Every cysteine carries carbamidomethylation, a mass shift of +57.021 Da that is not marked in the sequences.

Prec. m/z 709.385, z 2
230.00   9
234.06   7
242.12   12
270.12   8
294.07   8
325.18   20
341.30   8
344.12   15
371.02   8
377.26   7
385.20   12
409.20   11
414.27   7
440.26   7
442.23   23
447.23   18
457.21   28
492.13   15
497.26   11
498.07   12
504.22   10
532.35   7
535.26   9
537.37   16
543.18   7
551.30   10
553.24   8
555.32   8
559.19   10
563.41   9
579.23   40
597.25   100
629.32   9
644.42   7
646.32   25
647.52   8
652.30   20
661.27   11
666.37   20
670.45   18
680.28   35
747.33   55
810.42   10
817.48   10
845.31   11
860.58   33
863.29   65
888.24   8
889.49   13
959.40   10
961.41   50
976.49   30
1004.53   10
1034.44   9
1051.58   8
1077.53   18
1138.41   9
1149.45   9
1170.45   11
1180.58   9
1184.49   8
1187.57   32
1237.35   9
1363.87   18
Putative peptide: VIQTIDSENLASK
Confidence: secure
Modified residues: none | Molecular formula: C60H104N16O23 | Matched intensity: 24% | Backbone bonds with an ion: 7 of 12 | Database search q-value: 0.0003 | Order not shown by the fragments: V1-Q3, N9-A11, S12-K13
What each peak is:
230.00   9 "?"
234.06   7 "y2"
242.12   12 "?"
270.12   8 "?"
294.07   8 "?"
325.18   20 "?"
341.30   8 "b3"
344.12   15 "?"
371.02   8 "?"
377.26   7 "?"
385.20   12 "?"
409.20   11 "?"
414.27   7 "a4"
440.26   7 "?"
442.23   23 "b4"
447.23   18 "?"
457.21   28 "?"
492.13   15 "?"
497.26   11 "?"
498.07   12 "?"
504.22   10 "?"
532.35   7 "y5"
535.26   9 "?"
537.37   16 "b5-H2O"
543.18   7 "?"
551.30   10 "?"
553.24   8 "?"
555.32   8 "b5"
559.19   10 "?"
563.41   9 "?"
579.23   40 "?"
597.25   100 "?"
629.32   9 "?"
644.42   7 "y6-NH3"
646.32   25 "?"
647.52   8 "?"
652.30   20 "b6-H2O"
661.27   11 "y6"
666.37   20 "?"
670.45   18 "b6"
680.28   35 "?"
747.33   55 "?"
810.42   10 "?"
817.48   10 "?"
845.31   11 "?"
860.58   33 "?"
863.29   65 "y8"
888.24   8 "?"
889.49   13 "?"
959.40   10 "?"
961.41   50 "?"
976.49   30 "y9"
1004.53   10 "?"
1034.44   9 "?"
1051.58   8 "?"
1077.53   18 "y10"
1138.41   9 "?"
1149.45   9 "?"
1170.45   11 "?"
1180.58   9 "?"
1184.49   8 "b11"
1187.57   32 "?"
1237.35   9 "?"
1363.87   18 "?"

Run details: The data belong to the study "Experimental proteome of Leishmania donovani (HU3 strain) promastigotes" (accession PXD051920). Organism(s): Leishmania donovani. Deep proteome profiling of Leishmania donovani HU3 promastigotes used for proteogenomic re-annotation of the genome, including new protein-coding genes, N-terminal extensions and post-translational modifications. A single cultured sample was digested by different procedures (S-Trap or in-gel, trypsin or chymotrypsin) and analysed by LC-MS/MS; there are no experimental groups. The sample: strain: HU3; material: promastigote cells; time: mid-logarithmic growth phase; medium: RPMI with 10% fetal bovine serum and hemin. The protease used was trypsin. Measured on LTQ Orbitrap Velos. Fragment tolerance: 0.5 m/z.